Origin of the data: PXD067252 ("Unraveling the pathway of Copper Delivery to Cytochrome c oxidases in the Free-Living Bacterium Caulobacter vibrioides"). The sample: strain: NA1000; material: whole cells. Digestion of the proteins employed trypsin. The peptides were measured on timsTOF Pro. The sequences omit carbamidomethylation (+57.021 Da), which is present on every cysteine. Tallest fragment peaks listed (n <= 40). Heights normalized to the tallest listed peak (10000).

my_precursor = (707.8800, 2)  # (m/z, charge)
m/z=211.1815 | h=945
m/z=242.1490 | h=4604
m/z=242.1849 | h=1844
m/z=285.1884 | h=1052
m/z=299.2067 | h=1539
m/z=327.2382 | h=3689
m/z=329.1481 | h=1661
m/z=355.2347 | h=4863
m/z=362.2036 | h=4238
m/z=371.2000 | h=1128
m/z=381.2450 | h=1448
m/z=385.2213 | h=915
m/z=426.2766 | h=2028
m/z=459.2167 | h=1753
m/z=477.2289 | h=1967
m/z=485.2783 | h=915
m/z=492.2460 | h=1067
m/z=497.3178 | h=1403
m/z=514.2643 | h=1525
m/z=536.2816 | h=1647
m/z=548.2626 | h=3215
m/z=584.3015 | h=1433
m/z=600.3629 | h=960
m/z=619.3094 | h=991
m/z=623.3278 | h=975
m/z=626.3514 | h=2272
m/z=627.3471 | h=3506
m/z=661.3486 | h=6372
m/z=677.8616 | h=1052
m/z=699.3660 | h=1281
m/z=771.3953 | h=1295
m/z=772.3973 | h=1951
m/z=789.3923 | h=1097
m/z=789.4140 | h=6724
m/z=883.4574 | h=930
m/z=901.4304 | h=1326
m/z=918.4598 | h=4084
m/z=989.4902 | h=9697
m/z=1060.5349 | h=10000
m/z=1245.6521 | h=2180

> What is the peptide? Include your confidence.
AVALAAQ(+0.98)QIADGSAK [confident]

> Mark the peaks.
242.1490 b3, 327.2382 a4, 329.1481 int(AQ(+0.98)Q), 355.2347 b4, 362.2036 y4, 426.2766 b5, 459.2167 y5-H2O, 477.2289 y5, 497.3178 b6, 548.2626 y6, 626.3514 b7, 661.3486 y7, 699.3660 prec-NH3^2, 771.3953 y8-H2O, 772.3973 y8-NH3, 789.4140 y8, 901.4304 y9-NH3, 918.4598 y9, 989.4902 y10, 1060.5349 y11

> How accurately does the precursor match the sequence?
A theoretical m/z of 707.8805 puts the error at -0.6 ppm.